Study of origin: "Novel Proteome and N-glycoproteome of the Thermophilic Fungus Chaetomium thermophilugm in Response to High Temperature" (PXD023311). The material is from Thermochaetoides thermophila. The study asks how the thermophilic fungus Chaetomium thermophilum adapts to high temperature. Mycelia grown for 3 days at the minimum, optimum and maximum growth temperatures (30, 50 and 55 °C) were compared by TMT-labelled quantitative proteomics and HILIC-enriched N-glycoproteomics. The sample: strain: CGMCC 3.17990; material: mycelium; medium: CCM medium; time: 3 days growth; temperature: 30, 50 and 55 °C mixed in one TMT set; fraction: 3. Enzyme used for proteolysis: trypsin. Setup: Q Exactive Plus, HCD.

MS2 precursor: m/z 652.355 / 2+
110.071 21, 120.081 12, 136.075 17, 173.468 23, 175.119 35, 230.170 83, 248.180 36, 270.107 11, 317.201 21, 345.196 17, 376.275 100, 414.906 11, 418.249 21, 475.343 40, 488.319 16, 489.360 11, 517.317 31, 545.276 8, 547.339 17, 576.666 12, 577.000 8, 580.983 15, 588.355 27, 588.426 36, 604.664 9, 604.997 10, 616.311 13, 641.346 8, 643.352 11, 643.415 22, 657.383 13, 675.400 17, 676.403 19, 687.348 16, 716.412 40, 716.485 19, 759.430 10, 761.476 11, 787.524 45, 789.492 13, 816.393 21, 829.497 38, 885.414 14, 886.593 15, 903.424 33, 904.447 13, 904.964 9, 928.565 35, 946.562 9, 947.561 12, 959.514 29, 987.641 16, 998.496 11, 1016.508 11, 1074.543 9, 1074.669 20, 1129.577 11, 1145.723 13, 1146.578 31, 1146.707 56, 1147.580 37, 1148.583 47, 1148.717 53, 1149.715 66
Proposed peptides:
#1 (tmt)-DAEAAESILR, probability 0.99
Modified residues: a TMT 6/10/11-plex tag on the N-terminus
Explained intensity: 23%
Protein's organism: Chaetomium thermophilum
Precursor neutral mass: 1302.695 Da
Interpreted peaks:
* 175.119 = y1
* 488.319 = y4
* 759.430 = y7
* 959.514 = y9
* 345.196 = b1
* 545.276 = b3
* 616.311 = b4
* 687.348 = b5
* 816.393 = b6
* 903.424 = b7
* 1016.508 = b8
* 885.414 = b7-H2O
* 998.496 = b8-H2O
* 317.201 = a1
* 643.352 = p-H2O++
* 230.170 = whole tag
Looks chimeric with: (tmt)-STVAQLVK(tmt) [z=2] - y1 376.275, b2 418.249, y2 475.343, b3 517.317, b4 588.355, y3 588.426, b5 716.412, y4 716.485, y5 787.524, b6 829.497, y6 886.593, b7 928.565, y7 987.641